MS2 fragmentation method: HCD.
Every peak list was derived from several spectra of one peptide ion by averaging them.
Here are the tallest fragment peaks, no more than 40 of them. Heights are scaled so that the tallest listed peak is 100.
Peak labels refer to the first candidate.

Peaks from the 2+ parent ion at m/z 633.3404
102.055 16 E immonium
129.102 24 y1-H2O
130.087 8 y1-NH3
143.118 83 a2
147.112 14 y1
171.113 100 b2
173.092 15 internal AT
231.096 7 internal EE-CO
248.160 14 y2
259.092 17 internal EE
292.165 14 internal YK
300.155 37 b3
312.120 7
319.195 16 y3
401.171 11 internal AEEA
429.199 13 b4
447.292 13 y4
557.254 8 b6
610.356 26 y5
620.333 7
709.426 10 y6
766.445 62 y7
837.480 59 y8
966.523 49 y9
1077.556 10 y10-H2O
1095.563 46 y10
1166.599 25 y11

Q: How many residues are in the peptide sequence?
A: 12 residues.

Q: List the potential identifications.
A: VAEEAGVYKATK (almost certain, 99%)

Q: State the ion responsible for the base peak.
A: It is b2 at m/z 171.113: the first 2 residues (VA), charge 1+.

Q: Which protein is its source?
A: Formate channel FocA (focA, P0AC23), residues 18 to 29.

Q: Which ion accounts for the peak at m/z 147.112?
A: Assignment for m/z 147.112: y1, i.e. the last residue (K), charge 1+.

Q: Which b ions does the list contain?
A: b2, b3, b4 and b6.